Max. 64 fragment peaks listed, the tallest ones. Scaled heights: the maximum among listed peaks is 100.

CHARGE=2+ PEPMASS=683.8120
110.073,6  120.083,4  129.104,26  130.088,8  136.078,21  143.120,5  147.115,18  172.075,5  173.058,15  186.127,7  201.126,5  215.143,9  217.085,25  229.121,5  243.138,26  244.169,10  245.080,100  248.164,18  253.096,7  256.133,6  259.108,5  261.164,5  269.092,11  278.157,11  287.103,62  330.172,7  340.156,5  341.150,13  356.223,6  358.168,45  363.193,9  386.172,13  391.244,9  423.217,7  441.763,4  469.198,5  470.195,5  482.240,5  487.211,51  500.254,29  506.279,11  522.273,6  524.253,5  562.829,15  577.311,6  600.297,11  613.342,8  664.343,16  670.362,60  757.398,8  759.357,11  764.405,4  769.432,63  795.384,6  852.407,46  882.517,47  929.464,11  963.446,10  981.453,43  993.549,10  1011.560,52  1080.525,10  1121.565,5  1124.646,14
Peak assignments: y1-18 at 129.104 | y1-17 at 130.088 | y1 at 147.115 | b2 at 173.058 | a3 at 259.108 | b3-18 at 269.092 | y2 at 278.157 | b3 at 287.103 | b4 at 386.172 | y3 at 391.244 | y5 at 577.311 | y6 at 664.343 | y7 at 795.384 | y8 at 852.407 | y9-18 at 963.446 | y9 at 981.453 | y10 at 1080.525
Assignment: DGNVEGMSADIMK
Assignment confidence: firm, 99%
Monoisotopic mass: 1365.5905 Da; Source protein: Copper-sensing transcriptional repressor CsoR (csoR, A0A1D2K309); Residues: 80-92; Taxon: Brochothrix thermosphacta; Neutral mass: 1365.609 Da; Residues whose order the peaks leave open: D1-G2, A9-D10

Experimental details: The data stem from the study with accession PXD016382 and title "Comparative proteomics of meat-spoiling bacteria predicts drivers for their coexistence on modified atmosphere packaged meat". The sample: material: bacterial cells; medium: meat simulation medium; time: exponential growth phase. The proteins had been digested by trypsin. Peptides were fragmented with HCD and the spectra were recorded on Q Exactive HF-X.